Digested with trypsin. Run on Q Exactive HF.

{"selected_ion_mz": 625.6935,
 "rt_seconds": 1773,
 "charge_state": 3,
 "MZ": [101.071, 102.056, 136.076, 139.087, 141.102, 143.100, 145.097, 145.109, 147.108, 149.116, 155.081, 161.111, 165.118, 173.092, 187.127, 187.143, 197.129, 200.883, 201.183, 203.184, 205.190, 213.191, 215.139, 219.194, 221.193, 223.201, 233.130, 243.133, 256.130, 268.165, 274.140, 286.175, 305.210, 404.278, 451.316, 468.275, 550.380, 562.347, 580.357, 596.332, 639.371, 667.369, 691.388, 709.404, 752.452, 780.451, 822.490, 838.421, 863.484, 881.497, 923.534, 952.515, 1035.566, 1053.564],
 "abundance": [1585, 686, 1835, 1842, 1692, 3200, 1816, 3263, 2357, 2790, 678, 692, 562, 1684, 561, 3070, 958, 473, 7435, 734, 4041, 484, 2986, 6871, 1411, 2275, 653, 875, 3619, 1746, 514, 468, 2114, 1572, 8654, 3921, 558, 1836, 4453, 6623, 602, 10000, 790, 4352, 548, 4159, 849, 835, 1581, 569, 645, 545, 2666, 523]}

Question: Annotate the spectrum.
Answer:
- imm(Q), 101.071
- imm(E), 102.056
- imm(Y), 136.076
- internal-TA-CO, 145.097
- internal-TA-H2O, 155.081
- internal-TA, 173.092
- internal-IT-CO, 187.143
- internal-IT-H2O, 197.129
- internal-IT, 215.139
- internal-LE, 243.133
- internal-TAT-H2O, 256.130
- internal-AIT-H2O, 268.165
- internal-TAT, 274.140
- internal-AIT, 286.175
- intact tag, 305.210
- y1, 451.316
- b1, 468.275
- y2-H2O, 562.347
- y2, 580.357
- b2, 596.332
- a3, 639.371
- b3, 667.369
- y3-H2O, 691.388
- y3, 709.404
- b4, 780.451
- y4, 822.490
- b5-H2O, 863.484
- b5, 881.497
- y5, 923.534
- b7-H2O, 1035.566

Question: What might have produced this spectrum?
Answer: (+304.21)-YQAITATLEEK(+304.21)
Certainty: very strong, 99%

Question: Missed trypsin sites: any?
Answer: No.